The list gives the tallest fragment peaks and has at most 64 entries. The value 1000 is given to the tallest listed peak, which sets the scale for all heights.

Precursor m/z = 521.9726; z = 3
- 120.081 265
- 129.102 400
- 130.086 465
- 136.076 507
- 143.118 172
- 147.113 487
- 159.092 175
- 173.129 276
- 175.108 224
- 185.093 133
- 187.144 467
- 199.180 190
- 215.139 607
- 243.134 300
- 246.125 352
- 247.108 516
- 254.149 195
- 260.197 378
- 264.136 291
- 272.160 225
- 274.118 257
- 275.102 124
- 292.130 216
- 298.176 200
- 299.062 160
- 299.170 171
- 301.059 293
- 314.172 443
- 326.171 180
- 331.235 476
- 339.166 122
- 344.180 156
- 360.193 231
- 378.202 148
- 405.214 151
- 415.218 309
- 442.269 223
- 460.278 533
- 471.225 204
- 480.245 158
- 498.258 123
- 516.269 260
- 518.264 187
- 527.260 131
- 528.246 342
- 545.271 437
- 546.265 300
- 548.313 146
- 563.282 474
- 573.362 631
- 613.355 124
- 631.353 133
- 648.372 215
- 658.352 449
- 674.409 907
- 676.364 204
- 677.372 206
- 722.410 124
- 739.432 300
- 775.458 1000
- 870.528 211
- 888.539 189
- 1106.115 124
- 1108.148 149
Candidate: QYLTGLLTTLEAIK
Confidence: 0.99
Elemental formula: C72H122N16O22; Mass error: +2.6 ppm; Intensity explained: 67%; Bond coverage: 11 of 13; Observed mass: 1562.896 Da
Ion assignments: 129.102 (y1-18) | 130.086 (y1-17) | 136.076 (imm. Y) | 147.113 (y1) | 187.144 (internal LT-28) | 215.139 (internal LT) | 243.134 (internal LE) | 254.149 (internal LTG-18) | 260.197 (y2) | 264.136 (a2) | 272.160 (internal LTG) | 274.118 (b2-18) | 275.102 (b2-17) | 292.130 (b2) | 314.172 (internal LEA) | 326.171 (internal TLE-18) | 331.235 (y3) | 344.180 (internal TLE) | 360.193 (internal YLT-18) | 378.202 (internal YLT) | 405.214 (b3) | 415.218 (internal TLEA) | 442.269 (y4-18) | 460.278 (y4) | 545.271 (b5-18) | 563.282 (b5) | 573.362 (y5) | 648.372 (a6) | 658.352 (b6-18) | 674.409 (y6) | 676.364 (b6) | 775.458 (y7) | 870.528 (y8-18) | 888.539 (y8)

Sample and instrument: The proteins had been digested by trypsin. Fragmentation was carried out by HCD.